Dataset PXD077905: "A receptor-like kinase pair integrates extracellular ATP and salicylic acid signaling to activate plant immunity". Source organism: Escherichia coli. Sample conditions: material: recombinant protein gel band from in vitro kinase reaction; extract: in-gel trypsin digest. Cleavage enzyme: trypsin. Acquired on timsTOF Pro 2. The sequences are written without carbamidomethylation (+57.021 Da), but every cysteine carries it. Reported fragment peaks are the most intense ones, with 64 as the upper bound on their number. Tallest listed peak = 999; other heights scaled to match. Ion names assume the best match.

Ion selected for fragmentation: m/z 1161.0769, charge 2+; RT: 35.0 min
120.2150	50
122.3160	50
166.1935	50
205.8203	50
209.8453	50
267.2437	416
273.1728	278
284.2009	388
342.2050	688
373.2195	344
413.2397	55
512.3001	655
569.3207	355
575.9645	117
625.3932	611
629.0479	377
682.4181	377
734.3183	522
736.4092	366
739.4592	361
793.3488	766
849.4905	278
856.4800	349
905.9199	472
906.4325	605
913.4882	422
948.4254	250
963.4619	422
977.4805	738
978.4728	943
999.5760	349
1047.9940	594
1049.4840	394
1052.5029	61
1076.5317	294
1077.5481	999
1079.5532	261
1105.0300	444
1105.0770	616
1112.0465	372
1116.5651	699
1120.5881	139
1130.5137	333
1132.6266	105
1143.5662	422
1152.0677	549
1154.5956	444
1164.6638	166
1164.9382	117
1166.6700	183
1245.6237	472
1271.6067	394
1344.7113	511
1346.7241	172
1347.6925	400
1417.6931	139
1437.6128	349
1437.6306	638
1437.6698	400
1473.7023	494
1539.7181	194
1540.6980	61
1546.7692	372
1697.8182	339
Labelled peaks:
y3 +TPR: 373.2195
y7: 793.3488
y8 +I: 906.4325
y9 +A: 977.4805
y10 +V: 1076.5317
y13 +NSC: 1437.6306
y20++: 1047.9940
b3 +IIG: 284.2009
b5 +ID: 512.3001
b6 +L: 625.3932
b7 +G: 682.4181
b12: 1245.6237
prec-H2O++: 1152.0677
int IDL: 342.2050
Candidates: {"IIGIDLGTTNSCVAIM(ox)DGTTPR": "secure"}
PTMs: oxidation on M16; Formula: C96H165N27O35S2; Calculated mass: 2320.1403 Da; Precursor error: -0.4 ppm; Bonds covered: 11 of 21; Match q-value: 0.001; From protein: Chaperone protein DnaK (dnaK, P0A6Z0); Taxon: Escherichia coli; Precursor neutral mass: 2320.139 Da